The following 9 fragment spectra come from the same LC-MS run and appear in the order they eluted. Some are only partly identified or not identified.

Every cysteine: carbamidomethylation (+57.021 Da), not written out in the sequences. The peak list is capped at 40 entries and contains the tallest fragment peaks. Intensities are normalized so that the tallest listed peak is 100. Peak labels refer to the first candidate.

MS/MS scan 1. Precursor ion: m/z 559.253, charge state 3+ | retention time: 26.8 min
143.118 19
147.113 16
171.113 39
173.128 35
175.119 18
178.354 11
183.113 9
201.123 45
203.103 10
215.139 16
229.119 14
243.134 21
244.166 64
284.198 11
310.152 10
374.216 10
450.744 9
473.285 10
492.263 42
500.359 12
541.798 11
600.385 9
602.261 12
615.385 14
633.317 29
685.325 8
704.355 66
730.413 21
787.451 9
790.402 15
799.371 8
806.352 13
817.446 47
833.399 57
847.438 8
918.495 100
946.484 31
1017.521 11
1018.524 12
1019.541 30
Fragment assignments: 244.17 y2, 147.11 y1, 806.35 b7, 602.26 b5, 310.15 b3, 799.37 y6, 685.33 y5
Leading candidate: TAHYEFGANYYDPK
Match confidence: fairly high
Measured neutral mass: 1674.737 Da

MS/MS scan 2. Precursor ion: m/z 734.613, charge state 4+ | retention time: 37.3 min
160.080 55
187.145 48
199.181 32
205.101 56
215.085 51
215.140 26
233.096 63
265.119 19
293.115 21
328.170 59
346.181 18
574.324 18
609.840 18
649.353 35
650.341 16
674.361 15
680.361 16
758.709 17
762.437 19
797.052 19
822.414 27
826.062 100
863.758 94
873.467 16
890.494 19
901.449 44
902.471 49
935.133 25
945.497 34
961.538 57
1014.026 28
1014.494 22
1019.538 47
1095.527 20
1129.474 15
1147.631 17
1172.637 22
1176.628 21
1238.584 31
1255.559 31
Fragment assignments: 826.06 y23^3+, 863.76 y24^3+, 233.10 b2, 328.17 b3-H2O, 205.10 a2, 215.09 b2-H2O, 187.15 internal TI-CO, 1019.54 y9, 901.45 y25^3+, 649.35 y6, 945.50 y18^2+, 1238.58 y23^2+, 1014.03 y19^2+, 215.14 internal TI, 935.13 y26^3+, 890.49 y8, 797.05 y22^3+, 762.44 y7, 346.18 b3, 609.84 y11^2+, 574.32 y10^2+, 758.71 y21^3+, 1147.63 y10, 873.47 y16^2+, 674.36 y12^2+
Leading candidate: MTIISDSCHSGGLIDEAKEQIGESTKK as its M+1 isotope
Match confidence: high
Measured neutral mass: 2934.423 Da (M+1 peak)

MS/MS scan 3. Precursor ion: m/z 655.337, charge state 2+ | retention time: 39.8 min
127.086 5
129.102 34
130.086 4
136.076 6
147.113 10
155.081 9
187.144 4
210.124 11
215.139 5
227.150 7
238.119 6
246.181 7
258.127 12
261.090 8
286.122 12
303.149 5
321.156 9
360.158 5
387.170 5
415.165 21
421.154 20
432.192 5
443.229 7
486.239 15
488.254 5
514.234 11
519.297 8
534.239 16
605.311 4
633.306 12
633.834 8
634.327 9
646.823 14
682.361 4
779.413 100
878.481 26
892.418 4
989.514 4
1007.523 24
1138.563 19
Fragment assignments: 779.41 y6, 129.10 y1-H2O, 878.48 y7, 1007.52 y8, 415.17 b3-NH3, 421.15 internal PYC, 1138.56 y9, 534.24 internal PYCI, 646.82 prec-NH3^2+, 633.31 internal PYCIV, 286.12 b2-NH3, 514.23 b4-NH3, 147.11 y1, 261.09 internal ME, 519.30 y4, 246.18 y2, 136.08 immonium Y, 432.19 b3, 360.16 internal MEV, 303.15 b2, 130.09 y1-NH3, 682.36 y5, 989.51 y8-H2O
Leading candidate: (carb)-KMEVPYCIVK
Match confidence: medium
Competing matches: K(carb)MEVPYCIVK (very low)
Measured neutral mass: 1308.659 Da

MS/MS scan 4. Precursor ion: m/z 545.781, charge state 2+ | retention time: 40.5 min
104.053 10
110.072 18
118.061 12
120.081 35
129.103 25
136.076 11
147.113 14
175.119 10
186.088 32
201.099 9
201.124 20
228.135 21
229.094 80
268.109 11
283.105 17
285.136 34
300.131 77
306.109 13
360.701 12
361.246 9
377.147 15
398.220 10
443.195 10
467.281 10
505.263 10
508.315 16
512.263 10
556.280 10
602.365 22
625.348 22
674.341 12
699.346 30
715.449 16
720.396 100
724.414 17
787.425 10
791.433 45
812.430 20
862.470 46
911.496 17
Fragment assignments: 720.40 y6, 229.09 b2, 300.13 b3, 862.47 y8, 791.43 y7, 120.08 immonium F, 129.10 y1-H2O, 283.11 b3-NH3, 508.32 y4, 147.11 y1, 360.70 y6^2+, 361.25 y3, 201.10 a2
Leading candidate: (carb)-GQAAPDFTLK
Match confidence: fairly high
Measured neutral mass: 1089.547 Da

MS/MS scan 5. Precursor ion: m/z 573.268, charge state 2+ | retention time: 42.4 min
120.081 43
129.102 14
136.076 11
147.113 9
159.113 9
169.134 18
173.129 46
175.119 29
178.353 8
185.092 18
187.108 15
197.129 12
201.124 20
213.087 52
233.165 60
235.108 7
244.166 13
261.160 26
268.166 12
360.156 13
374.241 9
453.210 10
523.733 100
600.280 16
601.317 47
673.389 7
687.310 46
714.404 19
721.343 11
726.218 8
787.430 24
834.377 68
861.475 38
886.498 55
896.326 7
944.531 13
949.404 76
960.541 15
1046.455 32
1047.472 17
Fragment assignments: 523.73 y8^2+, 949.40 y7, 834.38 y6, 213.09 internal PD, 687.31 y5, 120.08 immonium F, 1046.46 y8, 175.12 y1, 169.13 a2, 185.09 internal PD-CO, 600.28 y4, 360.16 internal PDF, 197.13 b2, 136.08 immonium Y, 453.21 y3, 235.11 internal FS
Leading candidate: VPDFSFYDR
Match confidence: high
Measured neutral mass: 1144.521 Da

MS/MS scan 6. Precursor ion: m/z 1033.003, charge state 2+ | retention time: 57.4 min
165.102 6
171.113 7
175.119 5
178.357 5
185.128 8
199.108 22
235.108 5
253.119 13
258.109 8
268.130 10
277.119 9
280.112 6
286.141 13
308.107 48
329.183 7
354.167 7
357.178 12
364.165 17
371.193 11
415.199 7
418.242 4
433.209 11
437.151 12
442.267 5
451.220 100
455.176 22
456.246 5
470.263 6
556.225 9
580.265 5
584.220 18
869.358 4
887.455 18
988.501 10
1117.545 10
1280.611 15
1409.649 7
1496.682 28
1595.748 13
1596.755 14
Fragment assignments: 1496.68 y12, 887.46 y7, 1280.61 y10, 1596.76 y13 M+1, 1595.75 y13, 286.14 internal ADV, 357.18 internal AADV, 371.19 b4, 1117.55 y9, 988.50 y8, 185.13 b2, 258.11 internal AAD, 1409.65 y11, 470.26 b5, 442.27 a5, 175.12 y1, 418.24 y4
Leading candidate: IAADVVSEYETPWWTAAR
Match confidence: high
Measured neutral mass: 2063.991 Da

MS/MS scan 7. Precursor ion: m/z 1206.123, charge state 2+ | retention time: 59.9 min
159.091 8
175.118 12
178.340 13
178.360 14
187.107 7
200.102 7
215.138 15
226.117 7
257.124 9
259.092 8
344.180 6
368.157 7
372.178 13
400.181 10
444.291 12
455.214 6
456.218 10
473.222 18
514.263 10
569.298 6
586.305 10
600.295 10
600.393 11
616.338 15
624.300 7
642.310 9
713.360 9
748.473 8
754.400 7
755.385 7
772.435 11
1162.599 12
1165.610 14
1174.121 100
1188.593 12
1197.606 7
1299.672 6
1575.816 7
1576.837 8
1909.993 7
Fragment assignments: 175.12 y1, 1162.60 y21^2+, 1576.84 y14, 748.47 y6, 1197.61 prec-NH3^2+, 1909.99 y17
Leading candidate: SAETLGYLN(deam)SQQALADYAILIR
Match confidence: very low
Competing matches: SVAQQQAGGAADQLASLSLGDNIVP as its M+1 isotope (very low); SAETLGYLNSQQ(deam)ALADYAILIR (very low); SAETLGYLNSQ(deam)QALADYAILIR (very low)
Measured neutral mass: 2410.231 Da

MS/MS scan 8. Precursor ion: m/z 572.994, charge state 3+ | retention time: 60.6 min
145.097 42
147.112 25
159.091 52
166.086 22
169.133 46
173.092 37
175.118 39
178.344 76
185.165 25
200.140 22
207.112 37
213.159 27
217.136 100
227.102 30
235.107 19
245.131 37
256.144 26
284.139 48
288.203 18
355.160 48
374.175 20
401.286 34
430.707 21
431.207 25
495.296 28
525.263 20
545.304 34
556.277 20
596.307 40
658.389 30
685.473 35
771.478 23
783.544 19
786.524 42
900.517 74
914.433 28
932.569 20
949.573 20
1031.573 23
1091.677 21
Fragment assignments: 355.16 internal PEQ, 145.10 a2, 786.52 y6, 596.31 internal PEQVAA, 175.12 y1, 173.09 b2, 685.47 y5, 401.29 y3, 914.43 b9-NH3, 1091.68 y9, 949.57 y7, 932.57 y7-NH3, 525.26 internal PEQVA, 288.20 y2
Leading candidate: ATPEQVAAYTLK(carb)LLR
Match confidence: fairly high
Measured neutral mass: 1715.960 Da

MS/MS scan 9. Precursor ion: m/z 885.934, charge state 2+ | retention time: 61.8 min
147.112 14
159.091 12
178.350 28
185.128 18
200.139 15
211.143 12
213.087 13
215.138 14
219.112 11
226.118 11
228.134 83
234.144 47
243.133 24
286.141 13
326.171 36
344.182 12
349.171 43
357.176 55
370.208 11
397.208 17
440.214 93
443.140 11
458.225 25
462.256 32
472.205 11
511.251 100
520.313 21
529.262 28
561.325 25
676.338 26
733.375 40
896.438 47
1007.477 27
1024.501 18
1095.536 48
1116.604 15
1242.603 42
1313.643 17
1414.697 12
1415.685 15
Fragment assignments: 511.25 b5-H2O, 440.21 b4-H2O, 228.13 b2, 357.18 b3, 1095.54 y10, 896.44 y8, 234.14 y2, 349.17 y3, 1242.60 y11, 733.38 y7, 326.17 internal LET-H2O, 462.26 y4, 529.26 b5, 1007.48 y9-NH3, 676.34 b6, 458.23 b4, 561.33 y5, 243.13 internal LE, 1024.50 y9, 1313.64 y12, 200.14 a2, 147.11 y1, 215.14 internal LE-CO, 344.18 internal LET, 1414.70 y13, 219.11 internal AF
Leading candidate: (carb)-ALETAFAQYGDVIDSK
Match confidence: fairly high
Measured neutral mass: 1769.853 Da

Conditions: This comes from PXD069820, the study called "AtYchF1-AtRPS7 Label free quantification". The analysed material came from Arabidopsis thaliana. Label-free proteomics of Arabidopsis seedlings overexpressing AtYchF1 or AtRPS7 in their respective knockdown mutant backgrounds. Lines expressing interaction-deficient mutant forms are included to assess the functional significance of the YchF1–RPS7 interaction, with Columbia wild type as a control. Conditions of this sample: material: whole seedlings; time: 11 days old. Digestion was done with trypsin. Fragment spectra were generated by HCD and measured on Orbitrap Fusion Lumos.